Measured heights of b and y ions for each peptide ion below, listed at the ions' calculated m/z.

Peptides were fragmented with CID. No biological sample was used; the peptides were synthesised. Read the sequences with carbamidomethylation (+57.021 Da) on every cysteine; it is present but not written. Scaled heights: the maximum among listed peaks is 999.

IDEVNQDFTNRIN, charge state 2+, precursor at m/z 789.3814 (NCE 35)
229.118 30 b2
246.145 30 y2
358.161 110 b3
402.246 90 y3
440.220 10 y7^2+
457.229 130 b4
516.289 150 y4
561.270 20 y9^2+
571.272 50 b5
610.805 70 y10^2+
617.337 350 y5
666.813 999 b11^2+
675.326 100 y11^2+
699.331 100 b6
723.355 529 b12^2+
732.839 30 y12^2+
764.405 220 y6
814.358 100 b7
879.432 320 y7
961.426 120 b8
1007.490 160 y8
1062.474 60 b9
1121.533 430 y9
1176.517 60 b10
1220.602 80 y10
1332.618 180 b11
1349.644 20 y11
1445.702 20 b12

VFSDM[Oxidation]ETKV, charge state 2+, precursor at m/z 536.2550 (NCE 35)
246.181 80 y2
247.144 270 b2
334.176 40 b3
347.229 60 y3
413.187 30 y7^2+
449.203 40 b4
476.271 30 y4
477.715 350 b8^2+
486.721 120 y8^2+
596.238 30 b5
623.307 50 y5
725.281 50 b6
738.334 70 y6
825.366 999 y7
826.329 500 b7
954.424 90 b8
972.434 60 y8

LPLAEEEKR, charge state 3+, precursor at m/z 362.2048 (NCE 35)
211.144 40 b2
216.632 20 y3^2+
281.153 10 y4^2+
303.214 20 y2
381.193 30 y6^2+
437.735 400 y7^2+
486.261 999 y8^2+